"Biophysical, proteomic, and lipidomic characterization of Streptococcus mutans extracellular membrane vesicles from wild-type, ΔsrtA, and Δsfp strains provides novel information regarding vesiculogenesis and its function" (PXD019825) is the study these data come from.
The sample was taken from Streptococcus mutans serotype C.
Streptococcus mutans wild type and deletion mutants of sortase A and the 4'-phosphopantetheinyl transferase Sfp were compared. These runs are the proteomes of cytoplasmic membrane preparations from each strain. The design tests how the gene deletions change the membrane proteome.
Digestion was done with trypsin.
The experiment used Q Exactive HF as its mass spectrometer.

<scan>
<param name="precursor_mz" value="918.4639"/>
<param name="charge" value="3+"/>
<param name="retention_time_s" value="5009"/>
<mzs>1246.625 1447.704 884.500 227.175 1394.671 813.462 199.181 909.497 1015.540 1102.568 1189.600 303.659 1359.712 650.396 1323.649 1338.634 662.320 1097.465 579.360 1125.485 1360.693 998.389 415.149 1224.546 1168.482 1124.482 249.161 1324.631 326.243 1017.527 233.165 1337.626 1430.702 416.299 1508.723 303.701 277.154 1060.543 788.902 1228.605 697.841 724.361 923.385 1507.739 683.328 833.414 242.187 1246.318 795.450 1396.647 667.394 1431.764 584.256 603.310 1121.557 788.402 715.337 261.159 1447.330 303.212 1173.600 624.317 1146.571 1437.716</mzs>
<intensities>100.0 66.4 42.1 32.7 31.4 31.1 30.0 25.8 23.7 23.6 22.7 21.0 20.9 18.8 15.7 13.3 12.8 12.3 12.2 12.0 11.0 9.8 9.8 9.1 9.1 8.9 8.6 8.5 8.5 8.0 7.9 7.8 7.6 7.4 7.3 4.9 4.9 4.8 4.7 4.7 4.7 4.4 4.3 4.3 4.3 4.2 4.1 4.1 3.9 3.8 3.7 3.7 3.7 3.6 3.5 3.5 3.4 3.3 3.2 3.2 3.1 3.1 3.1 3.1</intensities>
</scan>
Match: ILVFGHQNPDSDAIGSSMAYAYLKR - very strong, 99%
Modifications: none; Molecular formula: C123H189N33O37S; Bond coverage: 18 of 24; From protein: Probable manganese-dependent inorganic pyrophosphatase (ppaC, O68579); Stretches of unproven order: F4-H6, P9-D10, S11-D12, K24-R25
Ions assigned: 303.212 is y2 +KR | 416.299 is y3 +L | 579.360 is y4 +Y | 650.396 is y5 +A | 813.462 is y6 +Y | 884.500 is y7 +A | 1015.540 is y8 +M | 1102.568 is y9 +S | 1189.600 is y10 +S | 1246.625 is y11 +G | 1359.712 is y12 +I | 227.175 is b2 +IL | 326.243 is b3 +V | 667.394 is b6 +FGH | 795.450 is b7 +Q | 909.497 is b8 +N | 1121.557 is b10 +PD | 1323.649 is b12 +SD | 662.320 is b12++ | 1394.671 is b13 +A | 697.841 is b13++ | 1507.739 is b14 +I | 1228.605 is y11-H2O | 199.181 is a2 | 242.187 is int(LK) | 249.161 is int(YL-CO) | 277.154 is int(YL) | 415.149 is int(PDSD)